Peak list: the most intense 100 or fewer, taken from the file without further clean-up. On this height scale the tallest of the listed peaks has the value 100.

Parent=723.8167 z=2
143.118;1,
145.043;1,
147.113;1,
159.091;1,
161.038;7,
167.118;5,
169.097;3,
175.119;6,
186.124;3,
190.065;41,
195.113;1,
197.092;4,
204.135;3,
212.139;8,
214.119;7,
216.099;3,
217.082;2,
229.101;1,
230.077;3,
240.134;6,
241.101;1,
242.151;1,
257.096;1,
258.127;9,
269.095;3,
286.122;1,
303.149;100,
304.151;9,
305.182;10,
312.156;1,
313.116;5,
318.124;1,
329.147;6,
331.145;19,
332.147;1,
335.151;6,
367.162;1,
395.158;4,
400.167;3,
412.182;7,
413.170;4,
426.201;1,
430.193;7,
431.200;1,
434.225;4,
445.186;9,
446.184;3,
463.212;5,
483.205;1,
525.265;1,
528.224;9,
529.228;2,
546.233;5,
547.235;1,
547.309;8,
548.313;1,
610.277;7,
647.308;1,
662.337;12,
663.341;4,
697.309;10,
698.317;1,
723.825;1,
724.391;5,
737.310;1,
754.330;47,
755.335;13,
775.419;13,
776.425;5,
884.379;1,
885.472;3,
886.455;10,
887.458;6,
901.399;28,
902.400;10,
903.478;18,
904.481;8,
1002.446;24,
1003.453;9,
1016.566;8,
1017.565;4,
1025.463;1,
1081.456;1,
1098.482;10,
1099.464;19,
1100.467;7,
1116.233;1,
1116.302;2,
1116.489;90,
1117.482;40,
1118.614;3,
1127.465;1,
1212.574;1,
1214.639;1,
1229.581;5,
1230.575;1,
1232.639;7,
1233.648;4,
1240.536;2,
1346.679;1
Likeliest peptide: (cam)-C(cam)INTFGSFQC(cam)R
Conf.: 0.70
Lower-ranked matches: something else (0.30)
Fragment ions: 175.119 y1, 335.151 y2, 463.212 y3, 610.277 y4, 697.309 y5, 754.330 y6, 901.399 y7, 1002.446 y8, 1116.489 y9, 1229.581 y10, 331.145 b2, 445.186 b3, 546.233 b4, 318.124 y2-NH3, 737.310 y6-NH3, 884.379 y7-NH3, 1098.482 y9-H2O, 1099.464 y9-NH3, 528.224 b4-H2O, 190.065 a1, 303.149 a2, 216.099 int NT, 304.151 a2 M+1, 332.147 b2 M+1, 529.228 b4-H2O M+1, 547.235 b4 M+1, 698.317 y5 M+1, 755.335 y6 M+1, 902.400 y7 M+1, 1003.453 y8 M+1, 1100.467 y9-NH3 M+1, 1117.482 y9 M+1, 1230.575 y10 M+1

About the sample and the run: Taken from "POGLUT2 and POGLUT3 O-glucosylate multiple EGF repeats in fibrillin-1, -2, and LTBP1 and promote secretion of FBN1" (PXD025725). Biological source: Homo sapiens. Recorded for this sample: strain: HEK293T; material: recombinant protein purified from conditioned medium; genotype: wild type; protein: FBN1 C-terminal fragment. Digested with trypsin. Spectra from Q Exactive, fragmentation method HCD.